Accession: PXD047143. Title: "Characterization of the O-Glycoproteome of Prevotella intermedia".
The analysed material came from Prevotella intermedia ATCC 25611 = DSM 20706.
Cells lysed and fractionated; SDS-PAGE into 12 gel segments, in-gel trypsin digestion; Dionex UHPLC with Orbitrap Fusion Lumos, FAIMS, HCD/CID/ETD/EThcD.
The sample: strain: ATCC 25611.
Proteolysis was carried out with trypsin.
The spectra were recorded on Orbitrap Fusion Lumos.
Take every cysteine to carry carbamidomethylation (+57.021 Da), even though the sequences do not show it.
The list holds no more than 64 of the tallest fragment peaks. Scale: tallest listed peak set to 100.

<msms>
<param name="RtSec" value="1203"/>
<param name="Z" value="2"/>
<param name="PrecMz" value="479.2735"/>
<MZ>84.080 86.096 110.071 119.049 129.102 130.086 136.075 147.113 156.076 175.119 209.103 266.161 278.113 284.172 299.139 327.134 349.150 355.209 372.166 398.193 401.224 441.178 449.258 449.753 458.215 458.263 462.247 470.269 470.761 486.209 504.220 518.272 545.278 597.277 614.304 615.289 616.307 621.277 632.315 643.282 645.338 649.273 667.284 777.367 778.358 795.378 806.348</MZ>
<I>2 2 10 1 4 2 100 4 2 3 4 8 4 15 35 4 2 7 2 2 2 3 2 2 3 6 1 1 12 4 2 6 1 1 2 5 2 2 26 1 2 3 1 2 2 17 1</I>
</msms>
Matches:
1. RRPEMLR	90%
Chemical formula: C39H72N16O10S; Mass error: -1.4 ppm; Bond coverage: 3 of 6; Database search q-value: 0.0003
Marked peaks:
86.096,L/I immonium
175.119,y_1
401.224,y_6++
470.269,precursor-H2O++
470.761,precursor-NH3++
645.338,y_5
Further peaks fit a co-eluting peptide: YYNYAHK [z=2] - y_1 147.113, y_2 284.172, b_2 327.134, y_3 355.209, b_3 441.178, y_4 518.272, y_5 632.315, y_6 795.378